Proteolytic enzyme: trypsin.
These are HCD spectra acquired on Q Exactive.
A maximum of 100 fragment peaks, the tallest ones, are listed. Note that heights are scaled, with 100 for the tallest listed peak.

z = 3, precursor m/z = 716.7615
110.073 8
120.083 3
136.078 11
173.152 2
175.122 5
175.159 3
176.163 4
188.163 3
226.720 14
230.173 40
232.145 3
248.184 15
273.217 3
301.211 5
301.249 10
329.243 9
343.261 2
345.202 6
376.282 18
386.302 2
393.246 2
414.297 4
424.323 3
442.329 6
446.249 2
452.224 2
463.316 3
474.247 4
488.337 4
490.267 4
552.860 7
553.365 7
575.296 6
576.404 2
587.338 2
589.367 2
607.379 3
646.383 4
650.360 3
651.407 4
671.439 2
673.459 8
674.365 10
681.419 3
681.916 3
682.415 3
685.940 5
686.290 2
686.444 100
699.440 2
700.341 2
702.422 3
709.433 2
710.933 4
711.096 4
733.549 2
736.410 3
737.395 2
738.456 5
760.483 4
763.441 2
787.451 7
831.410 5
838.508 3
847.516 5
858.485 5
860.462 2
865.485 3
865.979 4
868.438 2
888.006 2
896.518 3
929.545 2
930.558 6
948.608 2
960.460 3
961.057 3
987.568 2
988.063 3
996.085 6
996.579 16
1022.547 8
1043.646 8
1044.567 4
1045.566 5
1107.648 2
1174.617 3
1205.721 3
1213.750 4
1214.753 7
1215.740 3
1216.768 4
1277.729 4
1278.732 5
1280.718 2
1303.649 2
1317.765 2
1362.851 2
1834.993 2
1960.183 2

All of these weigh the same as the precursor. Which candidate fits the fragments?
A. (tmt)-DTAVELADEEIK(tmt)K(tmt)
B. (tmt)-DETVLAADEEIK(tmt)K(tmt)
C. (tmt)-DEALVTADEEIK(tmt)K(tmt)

B, that is, (tmt)-DETVLAADEEIK(tmt)K(tmt).

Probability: 99%
Annotated peaks: 376.282 is y1; 733.549 is y2; 488.337 is y4 2+; 552.860 is y5 2+; 681.419 is y8 2+; 345.202 is b1; 474.247 is b2; 575.296 is b3; 674.365 is b4; 787.451 is b5; 858.485 is b6; 929.545 is b7; 1044.567 is b8; 446.249 is a2; 711.096 is parent-NH3 3+; 230.173 is tag ion; 553.365 is y5 2+ iso1; 681.916 is y8 2+ iso1; 682.415 is y8 2+ iso2; 1045.566 is b8 iso1